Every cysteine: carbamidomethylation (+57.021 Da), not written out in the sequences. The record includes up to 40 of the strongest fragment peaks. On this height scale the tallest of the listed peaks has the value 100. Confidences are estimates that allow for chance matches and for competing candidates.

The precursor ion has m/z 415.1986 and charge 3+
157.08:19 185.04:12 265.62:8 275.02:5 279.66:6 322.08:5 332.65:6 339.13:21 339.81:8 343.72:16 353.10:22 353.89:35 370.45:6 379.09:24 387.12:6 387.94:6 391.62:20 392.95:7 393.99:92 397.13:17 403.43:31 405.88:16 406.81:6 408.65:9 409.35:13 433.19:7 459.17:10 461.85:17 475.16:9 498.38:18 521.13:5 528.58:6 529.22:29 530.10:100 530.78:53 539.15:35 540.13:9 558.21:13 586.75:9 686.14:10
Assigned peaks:
379.09: y3
539.15: y4
686.14: y5
343.72: y5^2
392.95: y6^2
530.10: y8^2
353.89: y8^3
586.75: y9^2
391.62: y9^3
185.04: b2
459.17: b4
558.21: b5
279.66: b5^2
353.10: b6^2
433.19: b7^2
157.08: a2 or y1-H2O
461.85: y7^2 or b8^2
409.35: prec-H2O^3
540.13: y4 13C
Peptide matches:
1. ALHHVFCGM[+15.9949]R - 0.99
PTMs: oxidation on M9 | Calculated mass: 1242.5750 Da | Precursor error: -0.8 ppm | Explained intensity: 51% | Bond coverage: 6 of 9 | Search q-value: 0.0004 | Measured neutral mass: 1242.574 Da | Peptide ends: one end was not made by the enzyme | Stretches of unproven order: G8-R10

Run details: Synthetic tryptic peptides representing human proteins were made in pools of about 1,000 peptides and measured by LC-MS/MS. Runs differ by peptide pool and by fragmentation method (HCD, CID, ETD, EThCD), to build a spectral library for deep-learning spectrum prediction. Sample conditions: run type: standard; material: synthetic tryptic peptide pool. Spectra were acquired by CID fragmentation; the instrument was Orbitrap Fusion ETD. Fragments were measured at unit resolution, so match them within 0.5 m/z. Sample: chemically synthesised peptides.